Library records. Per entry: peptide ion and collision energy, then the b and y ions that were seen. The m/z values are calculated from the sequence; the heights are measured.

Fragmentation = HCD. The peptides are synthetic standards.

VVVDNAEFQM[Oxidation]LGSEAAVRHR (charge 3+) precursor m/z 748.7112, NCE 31
175.119	27	y1
199.144	75	b2
298.213	5	b3
491.762	10	y9 2+
548.305	7	y10 2+
621.822	6	y11 2+
685.852	18	y12 2+
709.422	5	y6
759.386	40	y13 2+
823.907	37	y14 2+
859.426	28	y15 2+
874.430	5	b8
916.447	56	y16 2+
973.961	72	y17 2+
982.518	4	y9
1023.495	100	y18 2+
1073.029	7	y19 2+

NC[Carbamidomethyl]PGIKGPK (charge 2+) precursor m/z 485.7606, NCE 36
147.113	8	y1
244.166	5	y2
275.081	21	b2
301.187	24	y3
348.724	14	y7 2+
428.739	5	y8 2+
429.282	12	y4
542.366	4	y5
599.388	13	y6
696.440	100	y7
856.471	2	y8

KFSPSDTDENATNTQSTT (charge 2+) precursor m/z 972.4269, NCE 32
120.066	16	y1
221.113	42	y2
276.171	44	b2
308.145	20	y3
363.203	97	b3
436.204	30	y4
460.255	2	b4
537.251	19	y5
547.287	19	b5
561.241	13	b10 2+
596.759	31	b11 2+
647.283	20	b12 2+
651.294	10	y6
662.314	68	b6
704.305	12	b13 2+
752.342	13	y7
754.829	93	b14 2+
763.362	38	b7
818.858	9	b15 2+
862.374	17	b16 2+
878.389	60	b8
1007.432	53	b9
1121.475	59	b10
1192.512	100	b11
1293.559	94	b12
1407.602	58	b13
1508.650	29	b14
1636.708	13	b15

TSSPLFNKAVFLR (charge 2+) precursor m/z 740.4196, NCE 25
175.119	7	y1
189.087	2	b2
435.271	8	y3
486.256	3	b5
497.795	3	y8 2+
534.340	3	y4
602.864	100	y10 2+
605.377	12	y5
646.380	57	y11 2+
689.896	10	y12 2+
733.472	7	y6
847.515	19	y7
875.462	2	b8
994.583	19	y8
1045.568	5	b10
1107.667	3	y9
1204.720	15	y10
1291.752	2	y11